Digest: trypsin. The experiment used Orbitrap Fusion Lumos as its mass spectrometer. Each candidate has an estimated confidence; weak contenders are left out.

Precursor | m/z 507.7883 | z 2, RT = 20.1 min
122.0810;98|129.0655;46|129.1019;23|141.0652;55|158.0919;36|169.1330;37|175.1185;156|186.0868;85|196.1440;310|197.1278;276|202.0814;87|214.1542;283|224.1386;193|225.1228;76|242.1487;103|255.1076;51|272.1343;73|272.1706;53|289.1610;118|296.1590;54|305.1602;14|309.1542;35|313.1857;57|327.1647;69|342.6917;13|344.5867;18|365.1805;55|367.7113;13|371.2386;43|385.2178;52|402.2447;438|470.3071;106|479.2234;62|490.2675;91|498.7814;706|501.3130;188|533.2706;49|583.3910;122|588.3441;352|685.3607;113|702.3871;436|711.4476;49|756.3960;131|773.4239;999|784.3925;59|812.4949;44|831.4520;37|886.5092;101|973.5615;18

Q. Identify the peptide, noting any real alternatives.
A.
#1 QLANSVLNR (very high, 99%)

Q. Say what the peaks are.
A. 158.0919 [y1-NH3]; 175.1185 [y1]; 186.0868 [AN internal]; 202.0814 [NS internal]; 214.1542 [a2]; 224.1386 [b2-H2O]; 225.1228 [b2-NH3]; 242.1487 [b2]; 272.1343 [y2-NH3]; 289.1610 [y2]; 296.1590 [b3-NH3]; 313.1857 [b3]; 342.6917 [y6-H2O(2+)]; 385.2178 [y3-NH3]; 402.2447 [y3]; 498.7814 [precursor-H2O(2+)]; 501.3130 [y4]; 588.3441 [y5]; 685.3607 [y6-NH3]; 702.3871 [y6]; 756.3960 [y7-NH3]; 773.4239 [y7]; 886.5092 [y8]